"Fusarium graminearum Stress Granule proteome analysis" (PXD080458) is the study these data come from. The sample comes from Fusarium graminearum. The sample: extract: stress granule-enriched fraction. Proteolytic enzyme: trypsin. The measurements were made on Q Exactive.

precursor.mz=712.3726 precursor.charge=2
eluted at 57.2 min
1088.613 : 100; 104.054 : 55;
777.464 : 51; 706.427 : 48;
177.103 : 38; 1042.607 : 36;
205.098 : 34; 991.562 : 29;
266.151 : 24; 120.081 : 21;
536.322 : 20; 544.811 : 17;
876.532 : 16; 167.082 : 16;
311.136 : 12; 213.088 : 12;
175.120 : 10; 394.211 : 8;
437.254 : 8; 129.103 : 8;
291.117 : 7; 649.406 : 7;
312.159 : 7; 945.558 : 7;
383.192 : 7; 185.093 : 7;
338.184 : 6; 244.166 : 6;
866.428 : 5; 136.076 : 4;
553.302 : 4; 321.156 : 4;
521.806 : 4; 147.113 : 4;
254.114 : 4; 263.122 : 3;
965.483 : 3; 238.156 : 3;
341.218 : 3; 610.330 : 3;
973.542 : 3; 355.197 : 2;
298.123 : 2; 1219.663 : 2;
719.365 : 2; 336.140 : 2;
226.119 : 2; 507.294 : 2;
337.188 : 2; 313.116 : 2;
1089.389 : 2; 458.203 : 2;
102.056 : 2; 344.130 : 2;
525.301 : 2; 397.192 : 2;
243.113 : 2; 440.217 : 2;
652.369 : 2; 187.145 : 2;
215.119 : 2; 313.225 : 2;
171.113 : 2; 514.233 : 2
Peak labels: {"104.05": "Imm-M", "120.08": "Imm-F", "136.08": "Imm-Y", "171.11": "int(VA)", "175.12": "y1", "177.10": "a2", "185.09": "int(PS[+27.9949]-CO)", "205.10": "b2", "213.09": "int(PS[+27.9949])", "312.16": "int(PS[+27.9949]V)", "321.16": "y2-NH3", "336.14": "b3", "338.18": "y2", "341.22": "int(VAGI)", "344.13": "int(MPS[+27.9949])", "383.19": "int(PS[+27.9949]VA)", "437.25": "y3", "440.22": "int(PS[+27.9949]VAG)", "536.32": "y4", "544.81": "y10^2+", "553.30": "int(PS[+27.9949]VAGI)", "610.33": "y11^2+", "649.41": "y5", "706.43": "y6", "777.46": "y7", "876.53": "y8", "973.54": "y9-H2O", "991.56": "y9", "1088.61": "y10", "1219.66": "y11"}
Possible identities:
* GFMPS[+27.9949]VAGIVVYR: 0.90
Modifications: formylation on S5
Molecular formula: C66H102N16O17S
Calculated mass: 1422.7330 Da
Intensity explained: 73%